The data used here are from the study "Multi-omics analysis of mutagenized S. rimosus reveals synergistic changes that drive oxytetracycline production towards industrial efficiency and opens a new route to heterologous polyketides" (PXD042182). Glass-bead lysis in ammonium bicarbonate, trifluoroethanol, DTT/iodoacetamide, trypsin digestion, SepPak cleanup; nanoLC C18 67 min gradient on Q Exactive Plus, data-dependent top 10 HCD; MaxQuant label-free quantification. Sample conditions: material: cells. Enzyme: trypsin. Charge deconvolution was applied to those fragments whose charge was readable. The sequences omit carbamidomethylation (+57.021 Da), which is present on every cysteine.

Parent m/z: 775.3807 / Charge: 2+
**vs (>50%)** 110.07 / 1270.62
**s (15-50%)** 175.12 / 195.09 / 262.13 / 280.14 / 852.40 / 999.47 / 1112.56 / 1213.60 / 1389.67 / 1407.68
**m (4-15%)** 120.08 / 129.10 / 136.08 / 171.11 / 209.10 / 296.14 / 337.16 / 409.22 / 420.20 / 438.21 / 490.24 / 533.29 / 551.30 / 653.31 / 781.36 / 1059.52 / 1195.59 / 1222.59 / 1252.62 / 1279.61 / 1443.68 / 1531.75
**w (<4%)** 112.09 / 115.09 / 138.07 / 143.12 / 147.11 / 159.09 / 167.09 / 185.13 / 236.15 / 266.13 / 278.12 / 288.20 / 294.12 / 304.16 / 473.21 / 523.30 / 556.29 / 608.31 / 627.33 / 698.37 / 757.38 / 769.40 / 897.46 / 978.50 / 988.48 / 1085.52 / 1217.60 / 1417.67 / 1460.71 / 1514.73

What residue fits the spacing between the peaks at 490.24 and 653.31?
For a gap of 163.07, the match is tyrosine (Y), with residue mass 163.06.

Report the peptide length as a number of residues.
It has 13 residues.

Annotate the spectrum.
mz,ion
175.12,y_1 +R
304.16,y_2 +E
490.24,y_3 +W
653.31,y_4 +Y
781.36,y_5 +Q
852.40,y_6 +A
999.47,y_7 +F
1112.56,y_8 +L
1213.60,y_9 +T
1270.62,y_10 +G
1407.68,y_11 +H
280.14,b_3 +AAH
337.16,b_4 +G
438.21,b_5 +T
551.30,b_6 +L
698.37,b_7 +F
769.40,b_8 +A
897.46,b_9 +Q
473.21,y_3-17
1195.59,y_9-18
1252.62,y_10-18
1389.67,y_11-18
1460.71,y_12-18
262.13,b_3-18
420.20,b_5-18
533.29,b_6-18
115.09,a_2
523.30,a_6
167.09,int HG-28
195.09,int HG
209.10,int AH
266.13,int AHG
278.12,int HGT-18
296.14,int HGT
409.22,int HGTL
110.07,imm H
112.09,imm R-17
120.08,imm F
136.08,imm Y
159.09,imm W

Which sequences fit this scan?
AAHGTLFAQYWER
Est. probability: 0.99

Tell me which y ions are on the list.
y1, y2, y3, y4, y5, y6, y7, y8, y9, y10 and y11.